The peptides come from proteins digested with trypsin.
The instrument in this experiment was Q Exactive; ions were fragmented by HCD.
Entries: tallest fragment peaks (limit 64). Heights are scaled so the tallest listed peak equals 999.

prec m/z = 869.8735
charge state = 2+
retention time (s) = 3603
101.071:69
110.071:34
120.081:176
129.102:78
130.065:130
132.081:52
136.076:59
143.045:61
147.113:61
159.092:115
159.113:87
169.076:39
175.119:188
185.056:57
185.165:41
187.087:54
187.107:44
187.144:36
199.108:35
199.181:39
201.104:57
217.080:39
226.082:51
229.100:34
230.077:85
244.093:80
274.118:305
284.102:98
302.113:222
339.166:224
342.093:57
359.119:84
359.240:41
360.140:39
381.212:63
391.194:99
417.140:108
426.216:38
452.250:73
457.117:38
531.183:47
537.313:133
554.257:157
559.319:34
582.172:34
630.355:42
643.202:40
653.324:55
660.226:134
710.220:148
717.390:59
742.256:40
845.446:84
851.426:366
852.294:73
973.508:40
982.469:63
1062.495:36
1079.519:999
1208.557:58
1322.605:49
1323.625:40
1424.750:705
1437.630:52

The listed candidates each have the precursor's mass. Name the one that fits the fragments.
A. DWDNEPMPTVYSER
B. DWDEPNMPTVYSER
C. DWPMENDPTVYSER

Answer: A (DWDNEPMPTVYSER). Totals of matched b and y ions: 15 for A, 11 for B and 8 for C.

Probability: 0.99
Fragment assignments:
136.076 → immonium Y
159.092 → immonium W
175.119 → y1
199.108 → int. PT
201.104 → int. PM-CO
217.080 → int. SE
226.082 → int. NE-H2O
229.100 → int. PM
230.077 → int. DN
244.093 → int. NE
274.118 → a2
284.102 → b2-H2O
302.113 → b2
359.119 → int. DNE
391.194 → y3
417.140 → b3
426.216 → y7^2
531.183 → b4
554.257 → y4
643.202 → b5-NH3
653.324 → y5
660.226 → b5
851.426 → y7
982.469 → y8
1062.495 → y9-NH3
1079.519 → y9
1208.557 → y10
1322.605 → y11
1437.630 → y12